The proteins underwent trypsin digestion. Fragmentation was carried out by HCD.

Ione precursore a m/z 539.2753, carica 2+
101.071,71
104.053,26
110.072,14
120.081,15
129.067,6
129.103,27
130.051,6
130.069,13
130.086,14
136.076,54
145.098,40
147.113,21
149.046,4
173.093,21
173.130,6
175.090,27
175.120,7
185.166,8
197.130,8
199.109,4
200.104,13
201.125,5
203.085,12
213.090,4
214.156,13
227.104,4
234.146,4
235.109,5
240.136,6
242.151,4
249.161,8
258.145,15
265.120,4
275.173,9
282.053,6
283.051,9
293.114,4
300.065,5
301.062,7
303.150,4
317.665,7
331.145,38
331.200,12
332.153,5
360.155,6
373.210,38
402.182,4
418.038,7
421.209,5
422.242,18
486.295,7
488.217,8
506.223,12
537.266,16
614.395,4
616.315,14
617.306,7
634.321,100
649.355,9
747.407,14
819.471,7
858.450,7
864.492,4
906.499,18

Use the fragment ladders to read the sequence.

The precursor sits at m/z 539.2753 with charge 2+, so the neutral mass is 1076.536 Da.

y series, C-terminal end first, starting from the mass of water plus a proton (19.018):
y1 147.113: +128.095 = K
y2 275.173: +128.060 = Q
y3 422.242: +147.069 = F
y4 537.266: +115.024 = possibly D
y5 634.321: +97.055 = P
y6 747.407: +113.086 = L/I
Difference between MH+ and the last y ion: 330.14 = a gap of unknown composition

Take a proton (1.007) as the start and read the b series from the N-terminus:
b2 203.085: +202.078 = a mass that would fit A + M, or C + V, or D + S, or T + T
b3 331.145: +128.060 = Q

So far the sequence reads [202.078 Da]QLP[115.024 Da]FQK, with masses in place of the unread parts. Any L could be I.

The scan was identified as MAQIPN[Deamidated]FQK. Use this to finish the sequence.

202.078 = MA (calculated 202.078)
115.024 = N[Deamidated] (calculated 115.027)
The whole peptide comes to 1076.532 Da, against 1076.536 measured.

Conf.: 0.98
Peak labels: Imm-Q at 101.071 | Imm-M at 104.053 | Imm-F at 120.081 | y1-H2O at 129.103 | y1-NH3 at 130.086 | y1 at 147.113 | a2 at 175.090 | b2 at 203.085 | y2-NH3 at 258.145 | y2 at 275.173 | a3 at 303.150 | y5++ at 317.665 | b3 at 331.145 | int. PN[Deamidated]F at 360.155 | y3 at 422.242 | int. PN[Deamidated]FQ at 488.217 | y4 at 537.266 | y5 at 634.321 | y6 at 747.407